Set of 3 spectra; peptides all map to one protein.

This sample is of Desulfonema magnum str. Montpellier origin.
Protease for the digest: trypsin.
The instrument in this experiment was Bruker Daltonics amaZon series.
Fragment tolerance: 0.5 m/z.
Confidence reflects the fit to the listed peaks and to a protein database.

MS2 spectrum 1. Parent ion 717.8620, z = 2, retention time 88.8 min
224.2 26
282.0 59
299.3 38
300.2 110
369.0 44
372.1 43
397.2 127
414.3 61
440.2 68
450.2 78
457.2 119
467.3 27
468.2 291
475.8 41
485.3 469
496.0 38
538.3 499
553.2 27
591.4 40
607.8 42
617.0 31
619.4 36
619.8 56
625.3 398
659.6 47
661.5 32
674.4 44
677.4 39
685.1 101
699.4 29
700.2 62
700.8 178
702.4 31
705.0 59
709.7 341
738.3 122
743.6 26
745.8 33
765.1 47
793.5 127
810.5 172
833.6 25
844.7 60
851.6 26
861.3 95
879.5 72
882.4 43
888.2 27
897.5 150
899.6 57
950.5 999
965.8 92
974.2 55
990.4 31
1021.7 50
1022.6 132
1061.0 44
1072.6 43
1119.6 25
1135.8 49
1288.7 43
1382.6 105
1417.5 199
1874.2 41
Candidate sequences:
- LADNAPDLSPMYK (0.99)
Ion assignments:
m/z 538.3: y4
m/z 625.3: y5
m/z 738.3: y6
m/z 950.5: y8
m/z 475.8: y8^2
m/z 661.5: y12^2
m/z 300.2: b3
m/z 414.3: b4
m/z 485.3: b5
m/z 810.5: b8
m/z 897.5: b9
m/z 1288.7: b12
m/z 397.2: b4-NH3
m/z 467.3: b5-H2O
m/z 468.2: b5-NH3
m/z 793.5: b8-NH3
m/z 879.5: b9-H2O
m/z 457.2: a5

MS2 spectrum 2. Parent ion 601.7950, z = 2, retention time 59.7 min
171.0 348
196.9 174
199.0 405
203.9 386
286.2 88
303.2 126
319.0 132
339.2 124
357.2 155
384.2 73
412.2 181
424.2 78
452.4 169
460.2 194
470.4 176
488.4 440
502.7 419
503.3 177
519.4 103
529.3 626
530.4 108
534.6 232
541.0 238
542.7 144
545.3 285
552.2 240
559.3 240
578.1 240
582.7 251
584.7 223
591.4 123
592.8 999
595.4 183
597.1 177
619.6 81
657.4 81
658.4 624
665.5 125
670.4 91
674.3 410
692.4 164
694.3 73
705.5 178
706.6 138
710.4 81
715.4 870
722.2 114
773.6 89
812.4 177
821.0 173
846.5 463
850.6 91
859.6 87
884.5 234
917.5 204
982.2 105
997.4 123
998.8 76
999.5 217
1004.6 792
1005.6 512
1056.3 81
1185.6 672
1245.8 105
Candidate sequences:
- VVSAMGEPIDGK (0.99)
Ion assignments:
m/z 529.3: y5
m/z 658.4: y6
m/z 715.4: y7
m/z 846.5: y8
m/z 917.5: y9
m/z 1004.6: y10
m/z 502.7: y10^2
m/z 552.2: y11^2
m/z 286.2: b3
m/z 357.2: b4
m/z 488.4: b5
m/z 545.3: b6
m/z 674.3: b7
m/z 884.5: b9
m/z 999.5: b10
m/z 339.2: b4-H2O
m/z 460.2: a5
m/z 592.8: precursor-H2O^2
m/z 530.4: y5 M+1
m/z 1005.6: y10 M+1

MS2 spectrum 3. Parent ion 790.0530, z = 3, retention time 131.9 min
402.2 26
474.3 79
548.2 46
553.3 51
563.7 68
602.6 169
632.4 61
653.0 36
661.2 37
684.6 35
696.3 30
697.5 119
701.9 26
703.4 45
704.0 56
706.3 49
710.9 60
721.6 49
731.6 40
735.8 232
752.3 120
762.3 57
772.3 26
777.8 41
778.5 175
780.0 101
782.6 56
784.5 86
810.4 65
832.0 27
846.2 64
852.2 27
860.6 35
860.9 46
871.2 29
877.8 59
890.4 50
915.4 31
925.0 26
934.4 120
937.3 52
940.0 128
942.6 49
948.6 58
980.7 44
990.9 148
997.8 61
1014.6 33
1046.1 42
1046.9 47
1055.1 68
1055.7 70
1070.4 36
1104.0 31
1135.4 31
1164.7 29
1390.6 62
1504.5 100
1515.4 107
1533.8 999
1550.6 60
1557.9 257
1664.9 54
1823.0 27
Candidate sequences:
- YPQIFTDLADKQEITDDLDK (0.99)
Ion assignments:
m/z 706.3: y6
m/z 948.6: y8
m/z 602.6: y10^2
m/z 1390.6: y12
m/z 752.3: y13^2
m/z 860.6: y15^2
m/z 934.4: y16^2
m/z 990.9: y17^2
m/z 735.8: y19^3
m/z 1164.7: b10
m/z 710.9: b12^2
m/z 832.0: b14^2
m/z 940.0: b16^2
m/z 697.5: y18-H2O^3
m/z 632.4: b5-NH3

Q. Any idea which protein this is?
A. ATP synthase subunit alpha (atpA, A0A975BXY0).

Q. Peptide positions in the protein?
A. VVSAMGEPIDGK (107-118), LADNAPDLSPMYK (304-316), YPQIFTDLADKQEITDDLDK (477-496).

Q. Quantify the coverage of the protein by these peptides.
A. 45 of 513 residues (9%).